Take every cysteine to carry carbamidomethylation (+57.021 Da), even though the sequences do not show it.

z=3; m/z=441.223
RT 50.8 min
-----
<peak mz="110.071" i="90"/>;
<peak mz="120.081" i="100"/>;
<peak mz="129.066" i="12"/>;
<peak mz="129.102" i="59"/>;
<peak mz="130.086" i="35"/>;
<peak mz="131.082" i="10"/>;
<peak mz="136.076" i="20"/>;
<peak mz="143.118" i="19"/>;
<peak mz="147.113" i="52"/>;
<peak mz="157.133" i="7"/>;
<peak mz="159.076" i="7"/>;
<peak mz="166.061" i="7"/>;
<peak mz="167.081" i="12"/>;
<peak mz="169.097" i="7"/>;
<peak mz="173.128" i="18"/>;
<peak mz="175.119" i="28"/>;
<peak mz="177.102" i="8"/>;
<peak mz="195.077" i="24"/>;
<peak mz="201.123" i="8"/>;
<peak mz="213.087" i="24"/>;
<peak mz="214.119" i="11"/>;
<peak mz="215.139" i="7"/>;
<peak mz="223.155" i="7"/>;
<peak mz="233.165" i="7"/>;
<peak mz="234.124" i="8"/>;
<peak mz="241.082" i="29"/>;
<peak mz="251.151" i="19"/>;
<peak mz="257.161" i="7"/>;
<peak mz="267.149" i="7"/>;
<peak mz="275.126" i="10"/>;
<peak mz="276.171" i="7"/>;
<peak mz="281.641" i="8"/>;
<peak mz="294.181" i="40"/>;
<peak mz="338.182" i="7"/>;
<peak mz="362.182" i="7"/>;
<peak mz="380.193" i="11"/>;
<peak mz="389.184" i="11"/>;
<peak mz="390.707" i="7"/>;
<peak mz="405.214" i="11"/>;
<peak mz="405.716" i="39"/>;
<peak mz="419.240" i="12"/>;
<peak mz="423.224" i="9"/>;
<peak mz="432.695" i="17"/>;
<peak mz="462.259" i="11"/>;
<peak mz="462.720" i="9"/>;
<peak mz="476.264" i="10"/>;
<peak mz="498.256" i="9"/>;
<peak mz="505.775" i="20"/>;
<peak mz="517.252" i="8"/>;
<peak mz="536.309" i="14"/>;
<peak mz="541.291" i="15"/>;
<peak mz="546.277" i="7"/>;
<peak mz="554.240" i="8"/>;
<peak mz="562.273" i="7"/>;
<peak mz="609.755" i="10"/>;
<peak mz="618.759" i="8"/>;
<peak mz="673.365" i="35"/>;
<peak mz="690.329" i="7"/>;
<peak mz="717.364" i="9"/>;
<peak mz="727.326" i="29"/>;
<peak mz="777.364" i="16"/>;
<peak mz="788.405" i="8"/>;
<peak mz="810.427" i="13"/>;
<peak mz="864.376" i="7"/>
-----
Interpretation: (-17.03)-QEASLHHIEFK
How sure: 0.99
Modifications: cyclisation to pyroglutamate on the N-terminus | Share of listed intensity explained: 65% | Bond coverage: 9 of 10 | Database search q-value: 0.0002
Labelled peaks: 110.071 = immonium H, 120.081 = immonium F, 129.102 = y1-H2O+, 130.086 = y1-NH3+, 131.082 = int(AS-CO), 147.113 = y1+, 159.076 = int(AS), 173.128 = int(SL-CO), 201.123 = int(SL), 213.087 = a2+, 223.155 = int(LH-CO), 241.082 = b2+, 251.151 = int(LH), 275.126 = int(HH), 276.171 = y2-H2O+, 294.181 = y2+, 338.182 = int(SLH), 362.182 = int(HIE-H2O), 380.193 = int(HIE), 405.214 = y3-H2O+, 405.716 = y6++, 423.224 = y3+, 462.259 = y7++, 505.775 = y8++, 517.252 = int(HHIE), 536.309 = y4+, 541.291 = y9++, 673.365 = y5+, 810.427 = y6+

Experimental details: Proteolysis was carried out with trypsin. Acquisition: HCD on Orbitrap Exploris 480.